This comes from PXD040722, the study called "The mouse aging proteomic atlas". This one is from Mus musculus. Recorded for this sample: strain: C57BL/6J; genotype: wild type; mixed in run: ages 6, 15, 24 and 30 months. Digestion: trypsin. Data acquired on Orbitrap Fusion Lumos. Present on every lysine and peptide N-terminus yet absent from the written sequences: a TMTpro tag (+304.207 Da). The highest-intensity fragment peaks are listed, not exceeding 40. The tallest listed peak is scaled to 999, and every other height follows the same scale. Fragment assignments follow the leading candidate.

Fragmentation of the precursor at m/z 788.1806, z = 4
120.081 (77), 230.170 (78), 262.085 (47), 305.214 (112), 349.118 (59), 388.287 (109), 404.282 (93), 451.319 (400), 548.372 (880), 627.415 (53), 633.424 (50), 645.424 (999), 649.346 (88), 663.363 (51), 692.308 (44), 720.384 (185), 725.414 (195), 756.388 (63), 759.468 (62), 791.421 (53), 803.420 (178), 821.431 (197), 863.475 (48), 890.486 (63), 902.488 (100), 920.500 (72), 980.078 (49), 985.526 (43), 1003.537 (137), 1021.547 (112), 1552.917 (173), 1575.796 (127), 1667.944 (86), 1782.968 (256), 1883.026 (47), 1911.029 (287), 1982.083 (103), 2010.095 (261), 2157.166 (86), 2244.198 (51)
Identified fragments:
645.424,y3
548.372,y2
451.319,y1
1911.029,b13
2010.095,b14
1782.968,b12
821.431,b6
720.384,b5
803.420,b6-H2O
1552.917,b10
1003.537,b8-H2O
1021.547,b8
305.214,whole tag
902.488,b7-H2O
649.346,b4
1667.944,b11
2157.166,b15
120.081,imm F
920.500,b7
759.468,y4
349.118,internal SM[+15.9949]N
627.415,y3-H2O
791.421,internal KDDQ
663.363,internal KDD
2244.198,b16
633.424,internal TVK
1883.026,a13
262.085,internal M[+15.9949]N
Proposed peptides:
* TEGGATVTVKDDQVFSM[+15.9949]NPPK [very high, 99%]
Explained intensity: 84%
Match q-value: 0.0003
From protein: Myosin-4 (Myh4, Q5SX39)
Position in protein: 64-84
Neutral mass: 3148.693 Da
Order not fixed by the main ion series: T1-G4, V9-K10